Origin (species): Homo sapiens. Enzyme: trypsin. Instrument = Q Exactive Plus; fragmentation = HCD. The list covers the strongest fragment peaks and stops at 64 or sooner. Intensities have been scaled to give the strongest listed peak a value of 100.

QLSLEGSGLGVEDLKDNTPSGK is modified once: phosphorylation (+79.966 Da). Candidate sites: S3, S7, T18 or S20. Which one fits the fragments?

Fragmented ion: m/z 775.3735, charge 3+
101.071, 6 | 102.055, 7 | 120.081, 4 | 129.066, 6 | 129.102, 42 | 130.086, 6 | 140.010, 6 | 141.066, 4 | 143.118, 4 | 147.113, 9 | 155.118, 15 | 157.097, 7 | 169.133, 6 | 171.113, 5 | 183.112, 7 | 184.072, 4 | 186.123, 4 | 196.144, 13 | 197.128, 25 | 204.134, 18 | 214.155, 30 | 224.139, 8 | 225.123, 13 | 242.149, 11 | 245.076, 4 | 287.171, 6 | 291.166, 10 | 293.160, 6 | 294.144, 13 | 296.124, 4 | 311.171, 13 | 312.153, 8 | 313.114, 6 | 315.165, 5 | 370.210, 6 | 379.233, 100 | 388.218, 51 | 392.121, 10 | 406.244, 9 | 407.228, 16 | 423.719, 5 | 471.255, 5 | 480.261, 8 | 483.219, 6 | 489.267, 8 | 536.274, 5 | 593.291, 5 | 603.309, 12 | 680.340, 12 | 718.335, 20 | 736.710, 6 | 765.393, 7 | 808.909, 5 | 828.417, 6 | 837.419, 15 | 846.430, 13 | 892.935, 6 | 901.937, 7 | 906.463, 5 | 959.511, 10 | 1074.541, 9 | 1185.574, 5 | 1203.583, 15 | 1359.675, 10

It is S3, and not S7, that fits y16(2+) at 808.909, y17(2+) at 837.419 and y18(2+) at 901.937. It is S3, and not T18, that fits y7 at 718.335, y17(2+) at 837.419 and y11 at 1203.583. Ion evidence (y4 at 388.218, y7 at 718.335 and y17(2+) at 837.419) fits S3, not S20. The modified site is S3, giving QLS[Phospho]LEGSGLGVEDLKDNTPSGK.

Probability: 99%
Explained peaks: 101.071 (a1), 102.055 (imm E), 129.102 (y1-18), 130.086 (y1-17), 143.118 (internal-GL-28), 147.113 (y1), 157.097 (internal-GV), 171.113 (internal-GL), 186.123 (y2-18), 204.134 (y2), 214.155 (a2), 224.139 (b2-18), 225.123 (b2-17), 242.149 (b2), 245.076 (internal-ED), 291.166 (y3), 311.171 (b3-98), 315.165 (internal-GSGL), 370.210 (y4-18), 388.218 (y4), 392.121 (b3-17), 423.719 (y8(2+)), 471.255 (y5-18), 480.261 (y9(2+)), 489.267 (y5), 593.291 (y11-18(2+)), 603.309 (y6), 680.340 (y13(2+)), 718.335 (y7), 765.393 (y15(2+)), 808.909 (y16(2+)), 828.417 (y8-18), 837.419 (y17(2+)), 846.430 (y8), 892.935 (y18-18(2+)), 901.937 (y18(2+)), 959.511 (y9), 1074.541 (y10), 1185.574 (y11-18), 1203.583 (y11), 1359.675 (y13)